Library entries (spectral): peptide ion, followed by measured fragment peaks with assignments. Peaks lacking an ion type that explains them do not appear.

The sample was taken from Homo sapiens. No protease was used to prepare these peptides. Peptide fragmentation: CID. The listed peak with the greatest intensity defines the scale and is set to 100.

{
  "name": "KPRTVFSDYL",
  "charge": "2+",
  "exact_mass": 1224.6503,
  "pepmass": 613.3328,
  "ions": [[295.165, 15, "y(2)"], [364.245, 3, "b(3)-H2O"], [457.248, 11, "b(8)-H2O(2+)"], [457.740, 18, "b(8)-NH3(2+)"], [466.253, 51, "b(8)(2+)"], [538.779, 14, "b(9)-H2O(2+)"], [547.784, 100, "b(9)(2+)"], [582.371, 7, "b(5)"], [729.440, 12, "b(6)"], [798.461, 4, "b(7)-H2O"], [816.473, 5, "b(7)"], [913.488, 5, "b(8)-H2O"], [914.473, 7, "b(8)-NH3"], [931.499, 40, "b(8)"], [1000.509, 4, "y(8)"], [1094.563, 4, "b(9)"], [1097.560, 13, "y(9)"]]
}
Est. probability: 99%